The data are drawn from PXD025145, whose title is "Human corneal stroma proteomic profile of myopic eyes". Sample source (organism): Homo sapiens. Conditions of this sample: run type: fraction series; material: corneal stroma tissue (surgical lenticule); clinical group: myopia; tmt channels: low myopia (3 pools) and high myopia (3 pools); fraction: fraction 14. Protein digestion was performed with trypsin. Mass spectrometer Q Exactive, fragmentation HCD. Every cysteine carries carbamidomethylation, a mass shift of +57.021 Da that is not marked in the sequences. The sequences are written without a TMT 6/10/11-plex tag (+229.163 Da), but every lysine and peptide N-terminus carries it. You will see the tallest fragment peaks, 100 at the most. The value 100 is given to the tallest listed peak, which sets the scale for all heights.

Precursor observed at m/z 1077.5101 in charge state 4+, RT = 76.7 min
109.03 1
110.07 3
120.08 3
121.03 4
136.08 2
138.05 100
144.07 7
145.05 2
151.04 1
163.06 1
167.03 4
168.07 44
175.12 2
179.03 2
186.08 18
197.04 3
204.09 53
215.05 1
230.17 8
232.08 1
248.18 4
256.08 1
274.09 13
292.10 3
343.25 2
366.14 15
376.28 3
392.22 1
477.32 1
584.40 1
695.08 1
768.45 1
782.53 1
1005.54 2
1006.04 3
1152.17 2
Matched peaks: no assignments
Assignment: no peptide assigned
Observed mass: 4306.011 Da